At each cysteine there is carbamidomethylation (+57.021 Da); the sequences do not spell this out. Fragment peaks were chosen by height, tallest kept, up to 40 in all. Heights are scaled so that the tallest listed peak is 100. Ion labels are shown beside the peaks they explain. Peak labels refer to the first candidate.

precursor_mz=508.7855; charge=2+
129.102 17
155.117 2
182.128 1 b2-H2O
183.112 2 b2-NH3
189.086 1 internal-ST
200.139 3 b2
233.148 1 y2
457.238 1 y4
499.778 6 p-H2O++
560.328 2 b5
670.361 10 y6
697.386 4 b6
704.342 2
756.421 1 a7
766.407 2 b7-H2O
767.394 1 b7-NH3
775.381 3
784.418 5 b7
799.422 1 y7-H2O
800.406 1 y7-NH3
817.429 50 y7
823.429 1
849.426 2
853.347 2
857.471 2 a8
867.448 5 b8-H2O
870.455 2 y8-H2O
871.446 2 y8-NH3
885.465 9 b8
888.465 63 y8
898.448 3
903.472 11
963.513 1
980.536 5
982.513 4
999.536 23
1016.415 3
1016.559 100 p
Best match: KAFGRHSTL, confident
Modifications: none; Calculated mass: 1015.5563 Da; Mass error: +0.1 ppm; Matched intensity: 78%; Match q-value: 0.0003; From protein: Zinc finger protein 789 (ZNF789, Q5FWF6); Stretches of unproven order: G4-R5

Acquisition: Conditions of this sample: organism: Homo sapiens infected with Mycobacterium bovis BCG; strain: THP-1; material: macrophage-like cells (PMA-differentiated); treatment: infection with BCG-GFP; extract: HLA class I-bound peptides (W6/32 immunoprecipitation); fraction: pooled odd HPLC fractions. These are peptides measured without any protease digest. Spectrometer: Orbitrap Fusion Lumos.